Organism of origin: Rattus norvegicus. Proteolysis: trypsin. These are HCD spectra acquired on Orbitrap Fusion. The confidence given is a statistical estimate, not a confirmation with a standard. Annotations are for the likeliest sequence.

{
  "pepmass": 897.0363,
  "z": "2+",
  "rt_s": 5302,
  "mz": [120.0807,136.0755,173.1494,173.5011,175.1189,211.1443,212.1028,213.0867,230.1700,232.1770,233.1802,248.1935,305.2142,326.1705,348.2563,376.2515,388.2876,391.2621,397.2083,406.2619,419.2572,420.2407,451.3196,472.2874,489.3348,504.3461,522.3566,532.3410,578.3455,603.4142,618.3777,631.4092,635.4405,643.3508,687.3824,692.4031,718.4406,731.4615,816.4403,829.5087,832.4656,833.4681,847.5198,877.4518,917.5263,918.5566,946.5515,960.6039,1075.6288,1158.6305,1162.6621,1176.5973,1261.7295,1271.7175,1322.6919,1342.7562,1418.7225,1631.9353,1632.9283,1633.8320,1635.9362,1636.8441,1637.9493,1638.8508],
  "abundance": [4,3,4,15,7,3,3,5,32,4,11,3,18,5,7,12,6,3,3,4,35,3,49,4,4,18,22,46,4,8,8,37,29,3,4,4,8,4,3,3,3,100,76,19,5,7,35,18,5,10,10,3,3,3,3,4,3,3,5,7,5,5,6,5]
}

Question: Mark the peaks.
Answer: 451.3196 (y1 +K[+304.2071]); 522.3566 (y2 +A); 635.4405 (y3 +L); 847.5198 (y5 +PD); 960.6039 (y6 +I); 1075.6288 (y7 +D); 1162.6621 (y8 +S); 1261.7295 (y9 +V); 419.2572 (b1 +[+304.2071]-N); 532.3410 (b2 +L); 631.4092 (b3 +V); 718.4406 (b4 +S); 833.4681 (b5 +D); 946.5515 (b6 +I); 1158.6305 (b8 +PD); 1271.7175 (b9 +L); 1342.7562 (b10 +A); 829.5087 (y5-H2O); 472.2874 (y6-NH3++); 816.4403 (b5-NH3); 391.2621 (a1); 504.3461 (a2); 603.4142 (a3); 918.5566 (a6); 211.1443 (internal IP); 213.0867 (internal PD); 326.1705 (internal DIP); 397.2083 (internal PDLA); 305.2142 (tag ion)

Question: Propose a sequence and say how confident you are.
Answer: [+304.2071]-NLVSDIPDLAK[+304.2071] - 0.99
Probable second peptide in the scan: [+304.2071]-ALEIADFSGNPLSR (2+), giving 175.1189 (y1); 489.3348 (b2); 618.3777 (b3); 643.3508 (y6); 731.4615 (b4); 877.4518 (y8); 917.5263 (b6); 1176.5973 (y11); 1322.6919 (b10); 1418.7225 (y13)